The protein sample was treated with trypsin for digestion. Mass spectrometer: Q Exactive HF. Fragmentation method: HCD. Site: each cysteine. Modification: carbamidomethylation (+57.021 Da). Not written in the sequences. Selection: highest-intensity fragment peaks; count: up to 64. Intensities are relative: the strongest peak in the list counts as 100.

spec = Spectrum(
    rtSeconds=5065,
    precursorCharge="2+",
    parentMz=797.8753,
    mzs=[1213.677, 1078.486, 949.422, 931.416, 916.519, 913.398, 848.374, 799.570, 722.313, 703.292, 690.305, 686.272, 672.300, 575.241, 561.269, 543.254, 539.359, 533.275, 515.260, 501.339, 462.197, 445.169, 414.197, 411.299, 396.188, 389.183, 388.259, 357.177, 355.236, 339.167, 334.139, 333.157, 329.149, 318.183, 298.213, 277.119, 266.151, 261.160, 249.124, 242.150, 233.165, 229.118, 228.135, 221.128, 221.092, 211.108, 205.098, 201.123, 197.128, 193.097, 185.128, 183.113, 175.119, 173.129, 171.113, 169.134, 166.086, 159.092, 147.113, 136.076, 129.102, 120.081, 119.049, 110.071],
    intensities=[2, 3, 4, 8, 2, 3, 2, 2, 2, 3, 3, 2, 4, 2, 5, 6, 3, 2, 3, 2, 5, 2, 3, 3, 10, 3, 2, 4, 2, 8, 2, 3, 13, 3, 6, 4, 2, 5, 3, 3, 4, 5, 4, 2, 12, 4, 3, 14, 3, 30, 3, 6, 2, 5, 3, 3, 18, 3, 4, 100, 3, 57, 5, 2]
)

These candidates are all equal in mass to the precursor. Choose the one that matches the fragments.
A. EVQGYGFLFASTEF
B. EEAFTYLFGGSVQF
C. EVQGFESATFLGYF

Answer: C
Matches among the b and y ions: 4 for A, 1 for B and 9 for C.

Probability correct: 99%
Fragment matches: {"y1": 166.086, "y2": 329.149, "b2": 229.118, "b3": 357.177, "b4": 414.197, "b5": 561.269, "b6": 690.305, "b8": 848.374, "b9": 949.422, "b2-H2O": 211.108, "b3-H2O": 339.167, "b4-H2O": 396.188, "b5-H2O": 543.254, "b6-H2O": 672.300, "b9-H2O": 931.416, "b10-H2O": 1078.486, "a2": 201.123, "a5": 533.275, "internal-LG": 171.113, "internal-GY-CO": 193.097, "internal-GF": 205.098, "internal-GY": 221.092, "internal-TF-CO": 221.128, "internal-VQ": 228.135, "internal-FL-CO": 233.165, "internal-TF": 249.124, "internal-FL": 261.160, "internal-FE": 277.119, "internal-FLG": 318.183, "internal-QGF": 333.157, "internal-GFE": 334.139, "internal-QGFE": 462.197, "immonium F": 120.081, "immonium Y": 136.076}